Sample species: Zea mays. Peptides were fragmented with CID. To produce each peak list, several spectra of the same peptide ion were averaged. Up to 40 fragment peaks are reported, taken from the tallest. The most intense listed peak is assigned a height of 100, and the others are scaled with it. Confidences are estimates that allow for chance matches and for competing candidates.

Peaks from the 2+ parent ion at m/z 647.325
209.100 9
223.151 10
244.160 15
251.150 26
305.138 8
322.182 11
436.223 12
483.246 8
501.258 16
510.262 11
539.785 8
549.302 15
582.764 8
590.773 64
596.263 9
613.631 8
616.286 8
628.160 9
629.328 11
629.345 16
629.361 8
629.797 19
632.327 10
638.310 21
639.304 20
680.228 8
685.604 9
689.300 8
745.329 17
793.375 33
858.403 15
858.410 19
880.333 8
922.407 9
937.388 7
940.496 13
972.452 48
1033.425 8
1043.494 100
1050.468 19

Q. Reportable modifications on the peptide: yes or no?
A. Modifications to report: none.

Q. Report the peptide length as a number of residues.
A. A total of 11 residues.

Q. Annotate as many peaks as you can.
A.
- y2 +PK, 244.160
- y4 +EQ, 501.258
- y5 +D, 616.286
- y6 +E, 745.329
- y7 +L, 858.410
- y8 +N, 972.452
- y9 +A, 1043.494
- y10(2+) +H, 590.773
- b2 +LH, 251.150
- b3 +A, 322.182
- b4 +N, 436.223
- b5 +L, 549.302
- b7 +ED, 793.375
- b8 +E, 922.407
- b9 +Q, 1050.468
- y4-H2O, 483.246
- b9-NH3, 1033.425
- a2, 223.151
- prec-H2O(2+), 638.310
- int(HA), 209.100

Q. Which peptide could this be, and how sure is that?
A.
  LHANLEDEQPK [0.99]

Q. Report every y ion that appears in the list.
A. y2, y4, y5, y6, y7, y8, y9 and y10.

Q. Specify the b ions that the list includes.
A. b2, b3, b4, b5, b7, b8 and b9.